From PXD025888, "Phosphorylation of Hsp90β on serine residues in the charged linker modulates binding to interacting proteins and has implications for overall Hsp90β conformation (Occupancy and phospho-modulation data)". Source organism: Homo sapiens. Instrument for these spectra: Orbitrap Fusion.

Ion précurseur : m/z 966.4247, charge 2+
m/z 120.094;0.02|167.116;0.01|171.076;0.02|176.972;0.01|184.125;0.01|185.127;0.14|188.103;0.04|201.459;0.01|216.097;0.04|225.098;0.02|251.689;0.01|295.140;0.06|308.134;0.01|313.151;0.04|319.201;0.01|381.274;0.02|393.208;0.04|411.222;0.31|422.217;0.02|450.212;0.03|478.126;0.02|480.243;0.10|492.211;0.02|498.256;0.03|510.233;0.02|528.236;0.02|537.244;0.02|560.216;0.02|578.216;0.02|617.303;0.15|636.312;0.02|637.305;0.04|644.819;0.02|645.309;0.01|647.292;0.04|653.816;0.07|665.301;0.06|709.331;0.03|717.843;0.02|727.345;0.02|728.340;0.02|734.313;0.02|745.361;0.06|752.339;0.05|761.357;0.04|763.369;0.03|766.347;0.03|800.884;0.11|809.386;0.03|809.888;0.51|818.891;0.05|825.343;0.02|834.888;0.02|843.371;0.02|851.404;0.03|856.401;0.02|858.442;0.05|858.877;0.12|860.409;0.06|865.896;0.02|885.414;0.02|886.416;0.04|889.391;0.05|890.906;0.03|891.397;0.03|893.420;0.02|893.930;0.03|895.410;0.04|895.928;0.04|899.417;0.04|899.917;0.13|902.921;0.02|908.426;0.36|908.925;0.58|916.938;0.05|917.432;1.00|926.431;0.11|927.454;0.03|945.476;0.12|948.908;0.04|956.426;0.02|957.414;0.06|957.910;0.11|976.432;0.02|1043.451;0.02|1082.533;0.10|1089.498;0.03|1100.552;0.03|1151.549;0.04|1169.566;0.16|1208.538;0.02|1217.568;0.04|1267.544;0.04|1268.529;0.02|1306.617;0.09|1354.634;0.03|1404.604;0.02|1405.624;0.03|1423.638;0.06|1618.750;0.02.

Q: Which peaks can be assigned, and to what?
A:
185.127: y1
411.222: y3
578.216: y4
956.426: y7
1043.451: y8
1267.544: y10
1404.604: y11
858.877: y14++
216.097: b2
313.151: b3
528.236: b5
665.301: b6
752.339: b7
889.391: b8
976.432: b9
1089.498: b10
1217.568: b11
1354.634: b12
167.116: y1-H2O
393.208: y3-H2O
480.243: y4-H3PO4
560.216: y4-H2O
617.303: y5-H3PO4
745.361: y6-H3PO4
858.442: y7-H3PO4
945.476: y8-H3PO4
1082.533: y9-H3PO4
1169.566: y10-H3PO4
1306.617: y11-H3PO4
653.816: y11-H3PO4++
717.843: y12-H3PO4++
761.357: y13-H3PO4++
1618.750: y14-H3PO4
809.888: y14-H3PO4++
860.409: y15-H3PO4++
295.140: b3-H2O
510.233: b5-H2O
647.292: b6-H2O
734.313: b7-H2O
1423.638: b13-H3PO4
188.103: a2
637.305: a6
917.432: prec-H3PO4++
957.414: prec-H2O++
957.910: prec-NH3++
225.098: int(HS)
450.212: int(PSQH)
537.244: int(PSQHS)
1268.529: y10 iso1
1405.624: y11 iso1

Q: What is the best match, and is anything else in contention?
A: NTPSQHSHSIQHS[Phospho]PER[Label:13C(6)15N(4)] (near certain, 99%)

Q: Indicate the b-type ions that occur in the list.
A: b2, b3, b5, b6, b7, b8, b9, b10, b11 and b12.